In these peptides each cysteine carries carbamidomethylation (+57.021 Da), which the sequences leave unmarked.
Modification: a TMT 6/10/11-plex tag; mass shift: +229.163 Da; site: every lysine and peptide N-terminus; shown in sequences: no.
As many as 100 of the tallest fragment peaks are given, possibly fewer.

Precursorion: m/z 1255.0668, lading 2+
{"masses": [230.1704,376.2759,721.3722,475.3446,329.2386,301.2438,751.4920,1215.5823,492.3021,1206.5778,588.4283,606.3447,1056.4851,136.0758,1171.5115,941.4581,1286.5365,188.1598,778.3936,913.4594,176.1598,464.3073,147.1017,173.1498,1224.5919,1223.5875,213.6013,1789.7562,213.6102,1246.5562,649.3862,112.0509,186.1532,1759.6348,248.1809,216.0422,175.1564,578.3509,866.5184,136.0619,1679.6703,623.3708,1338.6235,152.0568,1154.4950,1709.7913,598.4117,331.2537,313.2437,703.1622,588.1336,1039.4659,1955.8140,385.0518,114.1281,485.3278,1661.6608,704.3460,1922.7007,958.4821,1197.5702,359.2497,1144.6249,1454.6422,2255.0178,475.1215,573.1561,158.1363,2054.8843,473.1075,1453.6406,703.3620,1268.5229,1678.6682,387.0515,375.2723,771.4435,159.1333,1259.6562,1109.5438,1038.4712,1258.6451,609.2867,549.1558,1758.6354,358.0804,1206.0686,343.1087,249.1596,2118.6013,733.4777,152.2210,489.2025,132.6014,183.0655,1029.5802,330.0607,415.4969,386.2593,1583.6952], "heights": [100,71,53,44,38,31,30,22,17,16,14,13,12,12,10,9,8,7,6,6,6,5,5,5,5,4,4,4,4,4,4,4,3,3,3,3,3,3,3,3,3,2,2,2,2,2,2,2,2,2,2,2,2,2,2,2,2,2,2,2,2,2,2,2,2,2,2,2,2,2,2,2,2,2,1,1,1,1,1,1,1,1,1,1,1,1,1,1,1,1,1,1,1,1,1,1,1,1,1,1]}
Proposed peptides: {"VYNDGYDDDNY[+79.9663]DYIVK": "99%"}
Modifications: phosphorylation on Y11 | Monoisotopic mass: 2508.1140 Da | Precursor error: +2.0 ppm | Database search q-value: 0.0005 | Species: Homo sapiens | Residues whose order the peaks leave open: none
Annotation: 136.08 = imm. Y, 216.04 = imm. Y(ph), 230.17 = intact tag, 301.24 = a1+, 329.24 = b1+, 358.08 = internal NY[+79.9663], 359.25 = y1-NH3+, 376.28 = y1+, 464.31 = a2+, 473.11 = internal DNY[+79.9663], 475.34 = y2+, 492.30 = b2+, 578.35 = a3+, 588.13 = internal DDNY[+79.9663], 588.43 = y3+, 606.34 = b3+, 703.36 = b4-H2O+, 704.35 = b4-NH3+, 721.37 = b4+, 733.48 = y4-H2O+, 751.49 = y4+, 778.39 = b5+, 866.52 = y5+, 913.46 = a6+, 941.46 = b6+, 1038.47 = b7-H2O+, 1039.47 = b7-NH3+, 1056.49 = b7+, 1109.54 = y6+, 1171.51 = b8+, 1206.07 = precursor-H3PO4++, 1223.59 = y7+, 1224.59 = y7+ iso1, 1246.56 = precursor-NH3++, 1268.52 = b9-H2O+, 1286.54 = b9+, 1338.62 = y8+, 1453.64 = y9+, 1454.64 = y9+ iso1, 1758.64 = b12+

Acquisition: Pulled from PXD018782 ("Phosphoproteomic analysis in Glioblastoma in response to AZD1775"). Source organism: Homo sapiens. Recorded for this sample: strain: patient-derived xenograft line GBM22; material: glioblastoma xenograft tumour tissue; health: glioblastoma; method: TMT6plex labelling. The peptides result from digestion with trypsin. Fragmentation used: HCD.